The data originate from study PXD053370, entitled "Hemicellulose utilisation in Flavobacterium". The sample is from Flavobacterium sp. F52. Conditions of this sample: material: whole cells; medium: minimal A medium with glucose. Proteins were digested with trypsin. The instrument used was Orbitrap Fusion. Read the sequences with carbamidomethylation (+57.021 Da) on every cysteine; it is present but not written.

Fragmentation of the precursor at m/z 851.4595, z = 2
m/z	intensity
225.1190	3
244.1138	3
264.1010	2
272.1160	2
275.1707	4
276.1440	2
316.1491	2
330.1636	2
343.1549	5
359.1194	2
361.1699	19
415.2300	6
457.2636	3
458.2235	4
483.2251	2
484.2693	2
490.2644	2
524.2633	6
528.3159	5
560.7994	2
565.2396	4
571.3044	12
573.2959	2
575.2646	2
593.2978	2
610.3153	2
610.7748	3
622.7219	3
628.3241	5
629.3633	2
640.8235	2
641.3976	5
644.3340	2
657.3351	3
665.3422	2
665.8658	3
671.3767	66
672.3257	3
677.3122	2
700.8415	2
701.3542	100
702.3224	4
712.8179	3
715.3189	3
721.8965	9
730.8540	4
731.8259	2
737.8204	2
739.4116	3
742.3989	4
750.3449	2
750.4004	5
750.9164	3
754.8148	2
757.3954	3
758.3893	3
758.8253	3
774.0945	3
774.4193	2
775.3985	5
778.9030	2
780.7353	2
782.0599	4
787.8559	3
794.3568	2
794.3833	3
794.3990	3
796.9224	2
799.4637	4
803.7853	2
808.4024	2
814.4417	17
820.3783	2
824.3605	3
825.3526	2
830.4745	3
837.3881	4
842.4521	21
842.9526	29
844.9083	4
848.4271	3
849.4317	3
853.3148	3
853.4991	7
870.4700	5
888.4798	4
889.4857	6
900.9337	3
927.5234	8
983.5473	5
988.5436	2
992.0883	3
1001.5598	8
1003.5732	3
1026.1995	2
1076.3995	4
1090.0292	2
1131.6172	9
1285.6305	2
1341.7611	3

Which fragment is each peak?
y2 +QK (275.1707), y4 +TN (490.2644), y6 +PN (701.3542), y7 +I (814.4417), y8 +I (927.5234), y10 +GF (1131.6172), y12 +PI (1341.7611), y12^2+ (671.3767), y13^2+ +T (721.8965), y14^2+ +G (750.4004), b4 (361.1699), b5 +P (458.2235), b6 +I (571.3044), b7 +G (628.3241), b8 +F (775.3985), b9 +I (888.4798), b10 +I (1001.5598), b4-18 (343.1549), b7-18 (610.3153), b8-18 (757.3954), b9-18 (870.4700), b10-18 (983.5473), precursor-18^2+ (842.4521), precursor-17^2+ (842.9526), internal-PIGF (415.2300), internal-PIGFI (528.3159), internal-PIGFII (641.3976)

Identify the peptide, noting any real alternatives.
TTGTPIGFIIPNTNQK - 99%

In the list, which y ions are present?
y2, y4, y6, y7, y8, y10, y12, y13 and y14.

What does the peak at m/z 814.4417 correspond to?
That peak, m/z 814.4417, is y7: the last 7 residues (IPNTNQK), charge 1+.

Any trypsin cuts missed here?
Zero missed sites.